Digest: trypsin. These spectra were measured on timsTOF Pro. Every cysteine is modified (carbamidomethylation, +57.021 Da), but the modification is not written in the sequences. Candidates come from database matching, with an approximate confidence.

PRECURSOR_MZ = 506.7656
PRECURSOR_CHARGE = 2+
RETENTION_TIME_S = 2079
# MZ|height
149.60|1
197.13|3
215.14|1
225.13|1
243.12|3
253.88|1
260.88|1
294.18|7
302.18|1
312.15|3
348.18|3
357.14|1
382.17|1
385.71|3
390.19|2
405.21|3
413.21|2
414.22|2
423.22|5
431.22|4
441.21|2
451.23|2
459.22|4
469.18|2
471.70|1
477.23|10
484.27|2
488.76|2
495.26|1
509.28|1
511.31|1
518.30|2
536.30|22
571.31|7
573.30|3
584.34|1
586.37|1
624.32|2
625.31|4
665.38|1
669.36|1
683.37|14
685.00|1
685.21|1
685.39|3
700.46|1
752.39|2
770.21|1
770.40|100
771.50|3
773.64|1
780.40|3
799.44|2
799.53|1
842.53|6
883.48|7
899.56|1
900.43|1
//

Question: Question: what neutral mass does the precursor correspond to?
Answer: The expression (m/z − 1.00728) × 2 evaluates to 1011.517 Da.

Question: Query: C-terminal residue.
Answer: Lysine, K.

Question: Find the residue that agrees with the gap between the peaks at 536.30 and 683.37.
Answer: The spacing comes out at 147.07. That corresponds to phenylalanine (F), residue mass 147.07.

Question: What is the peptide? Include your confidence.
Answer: EISFLEFK - high

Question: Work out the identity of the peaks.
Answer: 770.40 is y6, 536.30 is y4, 683.37 is y5, 477.23 is b4, 883.48 is y7, 294.18 is y2, 423.22 is y3, 459.22 is b4-H2O, 312.15 is b3-H2O, 385.71 is y6 2+, 405.21 is y3-H2O, 518.30 is y4-H2O, 752.39 is y6-H2O, 225.13 is b2-H2O, 215.14 is a2, 665.38 is y5-H2O

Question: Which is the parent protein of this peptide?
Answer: EthD domain-containing protein (PDIGIT_LOCUS5748, A0A9W4XIC2), residues 78 to 85.